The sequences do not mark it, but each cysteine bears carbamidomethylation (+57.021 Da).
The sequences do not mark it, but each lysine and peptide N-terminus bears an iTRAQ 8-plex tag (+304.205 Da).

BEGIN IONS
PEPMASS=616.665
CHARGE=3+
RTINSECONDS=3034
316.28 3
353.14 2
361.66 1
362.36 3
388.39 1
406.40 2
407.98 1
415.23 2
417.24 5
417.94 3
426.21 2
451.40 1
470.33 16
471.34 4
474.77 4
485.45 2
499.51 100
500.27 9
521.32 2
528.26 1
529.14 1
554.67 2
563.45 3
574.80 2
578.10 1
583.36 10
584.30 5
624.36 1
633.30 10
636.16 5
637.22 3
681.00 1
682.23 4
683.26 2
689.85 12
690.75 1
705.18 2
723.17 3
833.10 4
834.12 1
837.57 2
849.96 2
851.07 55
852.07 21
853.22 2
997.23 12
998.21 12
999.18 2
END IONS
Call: TDDSQPW[Dioxidation]VLPVVR (prob. 90%)
Calculated mass: 1846.9732 Da; Protein match: Aspartate aminotransferase, cytoplasmic (Got1, P13221); Residues: 43-55
What each peak is: y4 (470.33) | y4 M+1 (471.34) | b6^2 (474.77) | y8^2 (499.51) | b2 (521.32) | y9^2 (563.45) | b7-H2O^2 (574.80) | y5 (583.36) | y5 M+1 (584.30) | b8^2 (633.30) | b3 (636.16) | y6 (682.23) | y6 M+1 (683.26) | b9^2 (689.85) | b4-H2O (705.18) | b4 (723.17) | b5 (851.07) | b5 M+1 (852.07) | y8 (997.23)

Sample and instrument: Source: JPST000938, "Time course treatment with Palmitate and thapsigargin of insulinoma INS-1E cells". Sample: Rattus rattus. The sample: material: INS-1E insulinoma cells; strain: INS-1E. Peptides were generated by digestion with trypsin. Instrument: LTQ Orbitrap Velos; fragmentation: CID. Fragment m/z values are accurate only to about 0.5.